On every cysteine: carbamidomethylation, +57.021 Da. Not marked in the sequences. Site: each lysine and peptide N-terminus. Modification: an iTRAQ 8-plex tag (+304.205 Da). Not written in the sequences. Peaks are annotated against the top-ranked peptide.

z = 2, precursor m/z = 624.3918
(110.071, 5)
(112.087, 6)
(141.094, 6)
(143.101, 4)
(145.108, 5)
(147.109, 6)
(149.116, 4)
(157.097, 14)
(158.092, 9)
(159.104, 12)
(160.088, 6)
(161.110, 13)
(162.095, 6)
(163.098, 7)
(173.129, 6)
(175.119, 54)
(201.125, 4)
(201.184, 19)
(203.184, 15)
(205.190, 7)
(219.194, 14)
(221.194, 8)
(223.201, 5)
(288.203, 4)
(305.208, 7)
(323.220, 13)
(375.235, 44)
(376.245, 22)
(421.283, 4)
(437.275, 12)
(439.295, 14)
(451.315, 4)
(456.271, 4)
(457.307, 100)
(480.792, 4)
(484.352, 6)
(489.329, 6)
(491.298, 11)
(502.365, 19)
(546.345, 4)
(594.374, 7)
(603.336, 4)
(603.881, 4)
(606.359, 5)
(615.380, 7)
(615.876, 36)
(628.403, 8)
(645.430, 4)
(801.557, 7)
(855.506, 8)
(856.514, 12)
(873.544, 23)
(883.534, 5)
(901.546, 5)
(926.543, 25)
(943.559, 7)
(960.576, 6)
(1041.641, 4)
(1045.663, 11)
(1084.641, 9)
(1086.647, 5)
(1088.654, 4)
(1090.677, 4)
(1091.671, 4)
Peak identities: 175.12 -> y1, 288.20 -> y2, 375.24 -> y3, 603.34 -> y5, 376.25 -> b1, 489.33 -> b2, 645.43 -> b3, 873.54 -> b5, 437.28 -> b5^2, 960.58 -> b6, 480.79 -> b6^2, 158.09 -> y1-NH3, 855.51 -> y7-NH3, 628.40 -> b3-NH3, 856.51 -> b5-NH3, 943.56 -> b6-NH3, 615.38 -> precursor-H2O^2, 615.88 -> precursor-NH3^2, 112.09 -> imm(R-NH3)
Putative peptide: ALRLDSIR, probability 99%
Mass error: +2.1 ppm
Bonds covered: 6 of 7
Species: Phaeodactylum tricornutum
Measured neutral mass: 1246.769 Da
Order not fixed by the main ion series: L4-D5

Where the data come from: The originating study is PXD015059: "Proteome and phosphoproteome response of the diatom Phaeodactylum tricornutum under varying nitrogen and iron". Source species: Phaeodactylum tricornutum. Recorded for this sample: material: cells. The digest was prepared with trypsin. The measurements were made on LTQ Orbitrap Velos.